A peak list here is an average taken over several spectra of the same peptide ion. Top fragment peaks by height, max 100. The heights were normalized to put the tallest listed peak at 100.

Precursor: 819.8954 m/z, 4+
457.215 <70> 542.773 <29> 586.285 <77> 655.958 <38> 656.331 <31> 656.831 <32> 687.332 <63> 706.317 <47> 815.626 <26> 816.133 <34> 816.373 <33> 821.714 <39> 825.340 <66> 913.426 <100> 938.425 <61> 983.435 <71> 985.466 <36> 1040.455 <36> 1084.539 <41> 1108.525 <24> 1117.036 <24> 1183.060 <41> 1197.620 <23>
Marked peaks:
y5 586.285
y6 +T 687.332
y7 +E 816.373
y8 +P 913.426
y8 2+ 457.215
y17 2+ 983.435
y17 3+ 655.958
y18 2+ +N 1040.455
b8 985.466
b9 +V 1084.539
b9 2+ 542.773
b10 +L 1197.620
b11 2+ +N 656.331
b19 2+ 1117.036
b19-NH3 2+ 1108.525
prec-NH3 4+ 815.626
b11 2+ isotope 656.831
Ranking:
#1 AKPWELMEVLNPQQC[Carbamidomethyl]HVATMPETPDQAR - fairly high, 90%
PTMs: carbamidomethylation on C15
Formula: C141H222N40O44S3
Calculated mass: 3275.5526 Da
Matched intensity: 72%
Backbone bonds with an ion: 9 of 27
Order taken from the database: A1-E8, P12-T19, P24-R28

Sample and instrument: Sample: Zea mays. Fragmentation | CID.